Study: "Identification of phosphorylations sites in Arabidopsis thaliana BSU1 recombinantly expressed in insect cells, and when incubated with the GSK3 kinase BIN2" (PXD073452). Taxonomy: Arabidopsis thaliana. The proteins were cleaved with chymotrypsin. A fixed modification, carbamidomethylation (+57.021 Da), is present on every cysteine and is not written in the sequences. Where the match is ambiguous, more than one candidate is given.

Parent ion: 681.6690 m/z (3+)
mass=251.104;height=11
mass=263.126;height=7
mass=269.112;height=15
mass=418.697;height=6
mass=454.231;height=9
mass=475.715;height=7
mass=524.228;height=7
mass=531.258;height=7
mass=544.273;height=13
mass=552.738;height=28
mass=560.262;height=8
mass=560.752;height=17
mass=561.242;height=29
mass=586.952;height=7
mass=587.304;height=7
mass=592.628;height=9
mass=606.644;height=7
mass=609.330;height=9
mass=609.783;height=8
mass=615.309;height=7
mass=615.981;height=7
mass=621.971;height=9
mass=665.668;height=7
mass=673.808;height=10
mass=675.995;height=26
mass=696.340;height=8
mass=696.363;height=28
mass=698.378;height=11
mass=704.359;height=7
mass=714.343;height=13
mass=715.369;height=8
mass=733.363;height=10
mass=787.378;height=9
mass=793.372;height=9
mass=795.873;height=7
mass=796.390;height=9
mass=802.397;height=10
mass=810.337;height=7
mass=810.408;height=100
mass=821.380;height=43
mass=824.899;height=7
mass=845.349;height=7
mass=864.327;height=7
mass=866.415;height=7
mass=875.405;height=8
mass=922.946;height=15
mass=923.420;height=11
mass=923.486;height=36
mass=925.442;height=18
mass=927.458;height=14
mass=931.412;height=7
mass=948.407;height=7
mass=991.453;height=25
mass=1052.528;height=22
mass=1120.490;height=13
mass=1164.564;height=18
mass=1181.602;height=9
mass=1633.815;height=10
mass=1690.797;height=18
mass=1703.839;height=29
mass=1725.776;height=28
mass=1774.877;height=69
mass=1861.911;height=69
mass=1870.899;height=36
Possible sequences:
1. TANEKSTMQELNSRLASY	99%
Precursor mass error: +5.5 ppm
Intensity explained: 55%
Precursor neutral mass: 2041.985 Da
Order taken from the database: T1-A2, N3-K5, S6-Q9
Peak annotations: 251.104 y2-H2O+ | 269.112 y2+ | 544.273 b5+ | 560.752 b10++ | 609.330 y5+ | 675.995 precursor-NH3+++ | 696.363 y6+ | 714.343 b7-H2O+ | 787.378 b14-NH3++ | 793.372 y7-NH3+ | 795.873 b14++ | 810.408 y7+ | 922.946 b17-NH3++ | 923.486 y8+ | 991.453 b9+ | 1052.528 y9+ | 1120.490 b10+ | 1703.839 b15+ | 1774.877 b16+ | 1861.911 b17+ | 1870.899 y16+